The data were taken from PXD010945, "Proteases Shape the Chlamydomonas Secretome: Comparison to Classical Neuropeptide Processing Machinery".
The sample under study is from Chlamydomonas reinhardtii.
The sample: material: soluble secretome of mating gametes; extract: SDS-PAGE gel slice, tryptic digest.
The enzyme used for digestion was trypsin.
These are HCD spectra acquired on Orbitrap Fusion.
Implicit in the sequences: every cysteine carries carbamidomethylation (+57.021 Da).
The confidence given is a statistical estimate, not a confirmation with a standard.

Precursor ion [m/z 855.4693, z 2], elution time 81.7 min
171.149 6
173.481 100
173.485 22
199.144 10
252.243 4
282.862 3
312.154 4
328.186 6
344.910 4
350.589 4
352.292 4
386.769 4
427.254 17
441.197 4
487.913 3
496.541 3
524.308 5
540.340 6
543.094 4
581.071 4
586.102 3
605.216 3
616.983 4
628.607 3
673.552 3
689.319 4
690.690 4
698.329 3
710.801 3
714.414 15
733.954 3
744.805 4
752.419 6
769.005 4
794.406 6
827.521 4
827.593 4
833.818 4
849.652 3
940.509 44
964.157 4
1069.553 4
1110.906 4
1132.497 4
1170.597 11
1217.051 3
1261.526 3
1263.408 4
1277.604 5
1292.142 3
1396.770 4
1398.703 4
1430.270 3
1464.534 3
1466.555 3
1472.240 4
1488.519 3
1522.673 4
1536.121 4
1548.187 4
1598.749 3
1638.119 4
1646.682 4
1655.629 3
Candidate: VVIDITEPEPGNTVVK
Confidence in the match: highly likely
Modifications: none
Calculated monoisotopic mass: 1708.9247 Da
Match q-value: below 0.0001
Protein's organism: Chlamydomonas reinhardtii
Peak identities:
- a2, 171.15
- b2, 199.14
- internal-VID, 328.19
- b4, 427.25
- b5, 540.34
- y7, 714.41
- b7-H2O, 752.42
- y9, 940.51
- y10, 1069.55
- y11, 1170.60
- y13, 1398.70